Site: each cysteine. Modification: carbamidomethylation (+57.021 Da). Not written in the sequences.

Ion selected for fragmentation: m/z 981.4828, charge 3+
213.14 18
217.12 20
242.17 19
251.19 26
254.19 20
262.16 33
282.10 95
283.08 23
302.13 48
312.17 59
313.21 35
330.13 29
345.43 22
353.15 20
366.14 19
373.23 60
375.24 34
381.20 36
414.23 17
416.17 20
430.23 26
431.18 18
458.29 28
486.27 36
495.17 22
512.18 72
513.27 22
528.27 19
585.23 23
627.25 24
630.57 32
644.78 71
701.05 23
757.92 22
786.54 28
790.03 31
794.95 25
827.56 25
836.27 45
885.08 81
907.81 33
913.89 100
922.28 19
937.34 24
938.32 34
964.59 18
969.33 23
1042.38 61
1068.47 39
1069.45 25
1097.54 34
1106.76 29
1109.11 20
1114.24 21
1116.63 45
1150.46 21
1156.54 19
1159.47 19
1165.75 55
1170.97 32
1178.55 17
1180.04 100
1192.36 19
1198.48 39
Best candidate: GFPAIVFQHEIDHLNGVMFYDHIDK
Confidence: 0.99
Close rivals: -
PTMs: none | Elemental formula: C137H196N34O37S | Error: +1.5 ppm | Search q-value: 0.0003 | From protein: Peptide deformylase 2 (defB, Q45495) | Species: Bacillus subtilis | Order not fixed by the main ion series: G1-P3, F7-Q8, H9-D12, H13-V17, F19-Y20, D24-K25
What each peak is:
213.14 18 unassigned
217.12 20 unassigned
242.17 19 unassigned
251.19 26 unassigned
254.19 20 unassigned
262.16 33 y2
282.10 95 unassigned
283.08 23 unassigned
302.13 48 b3
312.17 59 unassigned
313.21 35 unassigned
330.13 29 unassigned
345.43 22 unassigned
353.15 20 unassigned
366.14 19 unassigned
373.23 60 b4
375.24 34 y3
381.20 36 unassigned
414.23 17 unassigned
416.17 20 unassigned
430.23 26 unassigned
431.18 18 unassigned
458.29 28 a5
486.27 36 b5
495.17 22 unassigned
512.18 72 y4
513.27 22 y4 iso1
528.27 19 unassigned
585.23 23 b6
627.25 24 y5
630.57 32 unassigned
644.78 71 unassigned
701.05 23 unassigned
757.92 22 unassigned
786.54 28 unassigned
790.03 31 unassigned
794.95 25 y13^2
827.56 25 unassigned
836.27 45 unassigned
885.08 81 unassigned
907.81 33 unassigned
913.89 100 unassigned
922.28 19 unassigned
937.34 24 y7
938.32 34 b17^2
964.59 18 y16-H2O^2
969.33 23 unassigned
1042.38 61 y17^2
1068.47 39 y8
1069.45 25 y8 iso1
1097.54 34 unassigned
1106.76 29 unassigned
1109.11 20 unassigned
1114.24 21 unassigned
1116.63 45 unassigned
1150.46 21 unassigned
1156.54 19 unassigned
1159.47 19 unassigned
1165.75 55 unassigned
1170.97 32 unassigned
1178.55 17 unassigned
1180.04 100 y19^2
1192.36 19 unassigned
1198.48 39 unassigned

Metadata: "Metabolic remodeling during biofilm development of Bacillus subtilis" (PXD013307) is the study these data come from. The sample material stems from Bacillus subtilis subsp. subtilis NCIB 3610 = ATCC 6051 = DSM 10. Sample details: strain: NCIB 3610; material: pellicle biofilm cells; time: 28 h. Cleaved with trypsin. The spectra were recorded with HCD fragmentation. Fragment m/z values are accurate only to about 0.5.